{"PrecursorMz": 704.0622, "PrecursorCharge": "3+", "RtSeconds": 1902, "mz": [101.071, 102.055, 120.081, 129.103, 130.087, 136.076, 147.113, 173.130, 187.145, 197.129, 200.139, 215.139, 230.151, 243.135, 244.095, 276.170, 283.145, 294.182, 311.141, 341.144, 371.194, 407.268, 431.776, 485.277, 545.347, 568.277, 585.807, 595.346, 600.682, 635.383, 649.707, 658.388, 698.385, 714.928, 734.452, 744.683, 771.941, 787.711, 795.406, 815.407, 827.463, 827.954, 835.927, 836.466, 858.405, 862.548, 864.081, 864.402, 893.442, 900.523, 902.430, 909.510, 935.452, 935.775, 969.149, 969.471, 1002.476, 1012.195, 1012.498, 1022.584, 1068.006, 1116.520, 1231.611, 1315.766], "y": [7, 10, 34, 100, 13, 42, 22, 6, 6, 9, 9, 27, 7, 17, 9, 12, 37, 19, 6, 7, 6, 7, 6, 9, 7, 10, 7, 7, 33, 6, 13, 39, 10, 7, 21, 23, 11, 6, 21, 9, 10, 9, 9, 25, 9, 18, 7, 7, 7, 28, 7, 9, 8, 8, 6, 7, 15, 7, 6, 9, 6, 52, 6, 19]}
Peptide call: YFKENLPENIKVEVLFK (prob. 99%)
PTMs: none
Monoisotopic mass: 2109.1510 Da
Mass error: +6.5 ppm
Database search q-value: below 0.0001
Source protein: Uncharacterized protein (MMP1029, Q6LYG2)
Taxon: Methanococcus maripaludis
Order not fixed by the main ion series: P7-E8, N9-I10, E13-V14
Fragment matches: y1 at 147.113, y2 at 294.182, y3 at 407.268, y5 at 635.383, y6 at 734.452, y7 at 862.548, y7 2+ at 431.776, y9 2+ at 545.347, y11 at 1315.766, y11 2+ at 658.388, y12 2+ at 714.928, y13 2+ at 771.941, y14 2+ at 836.466, y15 2+ at 900.523, y15 3+ at 600.682, y16 3+ at 649.707, b2 at 311.141, b4 at 568.277, b6 at 795.406, y1-H2O at 129.103, y1-NH3 at 130.087, y2-H2O at 276.170, y14-H2O 2+ at 827.463, y14-NH3 2+ at 827.954, b10-NH3 at 1231.611, a2 at 283.145, p-NH3 3+ at 698.385, int EN at 244.095, int KENL at 485.277, imm. E at 102.055, imm. F at 120.081, imm. Y at 136.076

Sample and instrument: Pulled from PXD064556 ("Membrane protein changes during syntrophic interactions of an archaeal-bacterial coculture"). The study's record names Nitratidesulfovibrio vulgaris str. Hildenborough and Methanococcus maripaludis S2. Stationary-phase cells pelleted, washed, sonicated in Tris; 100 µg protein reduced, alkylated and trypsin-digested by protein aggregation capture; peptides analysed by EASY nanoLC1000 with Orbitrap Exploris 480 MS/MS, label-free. Proteolysis: trypsin. Spectra from Orbitrap Exploris 480, fragmentation method HCD.